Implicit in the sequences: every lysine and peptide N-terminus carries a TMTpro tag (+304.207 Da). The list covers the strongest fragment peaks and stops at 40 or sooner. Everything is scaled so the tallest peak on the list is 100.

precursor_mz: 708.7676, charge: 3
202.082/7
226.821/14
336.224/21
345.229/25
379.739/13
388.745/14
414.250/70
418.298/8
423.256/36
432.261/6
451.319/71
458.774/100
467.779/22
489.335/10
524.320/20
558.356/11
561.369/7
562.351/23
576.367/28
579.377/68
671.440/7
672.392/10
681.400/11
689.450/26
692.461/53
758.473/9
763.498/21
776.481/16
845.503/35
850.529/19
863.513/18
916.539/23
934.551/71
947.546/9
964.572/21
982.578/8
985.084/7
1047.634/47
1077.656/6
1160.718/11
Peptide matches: {"LASLSSALLNSALQK": "99%"}
Formula: C82[13C]14H168N20[15N]4O28 | Theoretical neutral mass: 2123.2811 Da | Precursor error: -0.1 ppm | Explained intensity: 62% | Measured neutral mass: 2123.281 Da
Fragment ions: [(934.55, "b_7"), (451.32, "y_1"), (579.38, "y_2"), (692.46, "y_3"), (1047.63, "b_8"), (845.50, "b_6-18"), (576.37, "b_3"), (689.45, "b_4"), (916.54, "b_7-18"), (562.35, "y_2-17"), (763.50, "y_4"), (964.57, "y_6"), (850.53, "y_5"), (863.51, "b_6"), (776.48, "b_5"), (558.36, "b_3-18"), (1160.72, "b_9"), (489.34, "b_2"), (947.55, "y_6-17"), (758.47, "b_5-18"), (418.30, "b_1"), (671.44, "b_4-18"), (202.08, "NS internal"), (561.37, "y_2-18"), (1077.66, "y_7")]

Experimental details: Digestion was done with trypsin. MS instrument: Orbitrap Fusion Lumos.